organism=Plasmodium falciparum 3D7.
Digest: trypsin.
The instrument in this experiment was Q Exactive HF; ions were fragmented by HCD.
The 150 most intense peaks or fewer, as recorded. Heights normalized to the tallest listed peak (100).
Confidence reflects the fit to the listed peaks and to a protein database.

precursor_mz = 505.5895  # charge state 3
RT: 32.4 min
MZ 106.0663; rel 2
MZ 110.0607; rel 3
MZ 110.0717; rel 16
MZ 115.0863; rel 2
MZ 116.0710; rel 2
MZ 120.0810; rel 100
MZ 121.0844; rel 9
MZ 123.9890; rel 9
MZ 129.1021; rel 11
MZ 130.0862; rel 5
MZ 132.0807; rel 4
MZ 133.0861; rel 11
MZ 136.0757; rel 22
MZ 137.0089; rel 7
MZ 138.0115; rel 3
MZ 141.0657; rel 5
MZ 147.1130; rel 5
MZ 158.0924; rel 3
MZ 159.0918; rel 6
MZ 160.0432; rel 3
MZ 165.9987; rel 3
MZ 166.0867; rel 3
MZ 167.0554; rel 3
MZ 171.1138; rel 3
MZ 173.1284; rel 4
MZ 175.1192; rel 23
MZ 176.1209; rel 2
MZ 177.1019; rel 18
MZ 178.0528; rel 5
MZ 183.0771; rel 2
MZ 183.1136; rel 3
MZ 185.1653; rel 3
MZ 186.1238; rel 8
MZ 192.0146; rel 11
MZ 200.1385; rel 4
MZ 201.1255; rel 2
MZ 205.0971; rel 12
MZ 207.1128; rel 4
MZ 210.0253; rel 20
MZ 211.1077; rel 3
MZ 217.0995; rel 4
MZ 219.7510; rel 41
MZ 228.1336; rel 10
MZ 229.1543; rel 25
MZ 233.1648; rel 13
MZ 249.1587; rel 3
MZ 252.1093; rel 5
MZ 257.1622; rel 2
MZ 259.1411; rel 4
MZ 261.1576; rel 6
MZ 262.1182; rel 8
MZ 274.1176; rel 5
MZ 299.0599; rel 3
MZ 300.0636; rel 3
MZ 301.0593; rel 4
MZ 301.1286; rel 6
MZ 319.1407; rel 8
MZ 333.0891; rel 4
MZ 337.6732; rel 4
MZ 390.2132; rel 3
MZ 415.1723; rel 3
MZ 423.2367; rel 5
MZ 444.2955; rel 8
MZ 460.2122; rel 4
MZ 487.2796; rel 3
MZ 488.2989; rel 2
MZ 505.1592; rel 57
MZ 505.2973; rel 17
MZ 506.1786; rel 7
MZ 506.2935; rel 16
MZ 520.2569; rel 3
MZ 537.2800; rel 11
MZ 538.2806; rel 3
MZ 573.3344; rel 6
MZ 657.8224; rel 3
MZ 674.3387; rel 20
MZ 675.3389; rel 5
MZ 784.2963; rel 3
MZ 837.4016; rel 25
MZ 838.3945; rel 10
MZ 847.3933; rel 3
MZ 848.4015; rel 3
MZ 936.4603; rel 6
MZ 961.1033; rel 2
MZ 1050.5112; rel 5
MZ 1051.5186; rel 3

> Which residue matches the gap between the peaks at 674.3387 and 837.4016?
The step is 163.0629; tyrosine (Y) has residue mass 163.0633 and matches it.

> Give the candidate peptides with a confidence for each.
#1 IFGFNVYHNFTR - 99%

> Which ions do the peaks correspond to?
120.0810,Imm-F
837.4016,y6
175.1192,y1
136.0757,Imm-Y
674.3387,y5
177.1019,int FG-CO
110.0717,Imm-H
233.1648,a2
205.0971,int FG
537.2800,y4
121.0844,Imm-F M+1
319.1407,int GFN
262.1182,int FN
936.4603,y7
301.1286,int YH
261.1576,b2
1050.5112,y8
675.3389,y5 M+1
252.1093,int HN
423.2367,y3
337.6732,y5²⁺
259.1411,y2-NH3
158.0924,y1-NH3
415.1723,int YHN
1051.5186,y8 M+1
520.2569,y4-NH3
538.2806,y4 M+1
176.1209,y1 M+1

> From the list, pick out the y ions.
y1, y3, y4, y5, y6, y7 and y8.